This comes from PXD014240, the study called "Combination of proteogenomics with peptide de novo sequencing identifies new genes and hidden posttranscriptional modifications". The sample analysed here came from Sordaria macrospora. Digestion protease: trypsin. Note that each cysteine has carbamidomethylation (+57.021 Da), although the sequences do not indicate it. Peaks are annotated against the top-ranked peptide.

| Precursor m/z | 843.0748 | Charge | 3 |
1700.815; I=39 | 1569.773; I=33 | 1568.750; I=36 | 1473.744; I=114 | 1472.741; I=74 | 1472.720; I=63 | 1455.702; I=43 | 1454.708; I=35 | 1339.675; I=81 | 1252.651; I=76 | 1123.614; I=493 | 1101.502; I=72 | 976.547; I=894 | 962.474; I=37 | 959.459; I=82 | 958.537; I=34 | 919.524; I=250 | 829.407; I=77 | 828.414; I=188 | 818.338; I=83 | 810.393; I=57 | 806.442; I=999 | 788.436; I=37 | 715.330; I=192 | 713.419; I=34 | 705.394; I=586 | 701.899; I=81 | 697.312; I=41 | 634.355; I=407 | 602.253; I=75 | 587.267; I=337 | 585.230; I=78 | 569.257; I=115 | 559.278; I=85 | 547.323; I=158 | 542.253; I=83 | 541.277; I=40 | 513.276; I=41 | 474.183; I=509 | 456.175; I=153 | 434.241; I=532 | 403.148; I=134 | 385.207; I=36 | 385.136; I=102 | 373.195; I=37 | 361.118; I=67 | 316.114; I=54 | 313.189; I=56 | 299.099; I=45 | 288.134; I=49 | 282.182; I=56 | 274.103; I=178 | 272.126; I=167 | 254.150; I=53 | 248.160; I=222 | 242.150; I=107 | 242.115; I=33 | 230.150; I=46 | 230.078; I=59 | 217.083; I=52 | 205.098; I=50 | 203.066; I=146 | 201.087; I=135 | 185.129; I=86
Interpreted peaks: 248.16 y2 +TK; 434.24 y3 +W; 547.32 y4 +I; 634.36 y5 +S; 705.39 y6 +A; 806.44 y7 +T; 919.52 y8 +L; 976.55 y9 +G; 1123.61 y10 +F; 1252.65 y11 +E; 1339.68 y12 +S; 1454.71 y13 +D; 1568.75 y14 +N; 203.07 b2 +SD; 274.10 b3 +A; 403.15 b4 +E; 474.18 b5 +A; 587.27 b6 +I; 715.33 b7 +Q; 828.41 b8 +L; 959.46 b9 +M; 230.15 y2-H2O; 788.44 y7-H2O; 958.54 y9-H2O; 385.14 b4-H2O; 456.18 b5-H2O; 569.26 b6-H2O; 697.31 b7-H2O; 810.39 b8-H2O; 185.13 AI internal; 201.09 AE internal; 205.10 FG internal; 217.08 SE internal; 230.08 ND internal; 242.15 IQ internal; 272.13 AEA internal; 288.13 WT internal; 313.19 AIQ internal; 316.11 DAE internal; 361.12 MND internal; 385.21 AEAI internal; 1455.70 y13 isotope
Top candidate: SDAEAIQLMNDSEFGLTASIWTK (confident)
Modified residues: none; Calculated monoisotopic mass: 2526.1948 Da; Share of listed intensity explained: 86%; Bonds covered: 20 of 22; Neutral mass: 2526.203 Da